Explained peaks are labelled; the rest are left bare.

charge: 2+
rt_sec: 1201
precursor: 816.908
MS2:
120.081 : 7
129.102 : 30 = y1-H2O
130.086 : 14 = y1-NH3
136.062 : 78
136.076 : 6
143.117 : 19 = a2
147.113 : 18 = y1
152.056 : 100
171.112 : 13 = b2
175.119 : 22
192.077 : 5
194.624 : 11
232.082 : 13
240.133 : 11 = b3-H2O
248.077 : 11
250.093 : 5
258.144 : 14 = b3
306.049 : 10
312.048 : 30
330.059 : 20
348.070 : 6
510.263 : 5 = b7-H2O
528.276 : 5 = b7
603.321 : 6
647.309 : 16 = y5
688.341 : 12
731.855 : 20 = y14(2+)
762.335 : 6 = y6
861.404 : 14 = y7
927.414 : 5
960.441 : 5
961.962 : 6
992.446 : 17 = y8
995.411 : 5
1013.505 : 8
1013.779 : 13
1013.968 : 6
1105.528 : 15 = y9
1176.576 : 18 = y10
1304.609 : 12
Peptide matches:
- GISAGAALMVDRDNDK (confidence 0.99)
Modified residues: none | Chemical formula: C66H113N21O25S | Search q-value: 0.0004 | Measured neutral mass: 1631.801 Da | Order taken from the database: G1-I2, A4-A6, R12-D15

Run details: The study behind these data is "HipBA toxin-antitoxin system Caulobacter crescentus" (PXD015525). The sample material stems from Caulobacter vibrioides NA1000. Sample details: strain: NA1000; material: cells; genotype: wild type; time: exponential phase; medium: PYE; extract: SCX fraction, IMAC phosphopeptide enrichment. The peptides result from digestion with trypsin. Acquisition details: instrument Q Exactive, fragmentation HCD.